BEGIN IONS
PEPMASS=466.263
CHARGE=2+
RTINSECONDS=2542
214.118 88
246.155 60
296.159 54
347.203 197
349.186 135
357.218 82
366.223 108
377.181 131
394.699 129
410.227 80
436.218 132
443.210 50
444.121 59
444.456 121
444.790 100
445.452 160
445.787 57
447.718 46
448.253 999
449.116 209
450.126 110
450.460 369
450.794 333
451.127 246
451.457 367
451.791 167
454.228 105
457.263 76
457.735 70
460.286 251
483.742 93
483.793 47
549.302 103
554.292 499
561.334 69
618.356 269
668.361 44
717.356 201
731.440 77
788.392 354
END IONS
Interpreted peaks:
  246.155 y2 +AR
  347.203 y3 +T
  460.286 y4 +L
  561.334 y5 +T
  618.356 y6 +G
  731.440 y7 +I
  366.223 y7++
  357.218 y7-H2O++
  296.159 b3-H2O
  454.228 b5-H2O
  668.361 b7-H2O
Best hit: EAIGTLTAR (confidence 0.75) / EALSALTAR (confidence 0.25)
Observed mass: 930.511 Da
Probably co-isolated: AAAYPHTSL/2 at m/z 465.74, with b3 214.118, b4 377.181, y5 554.292, y6 717.356, y7 788.392

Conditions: Taxon: Homo sapiens. The sample: material: tumor tissue; clinical group: clear cell renal cell carcinoma; extract: HLA class I peptides (W6/32 immunoprecipitation). The peptides were not produced by a protease digestion step. These are CID spectra acquired on LTQ Orbitrap.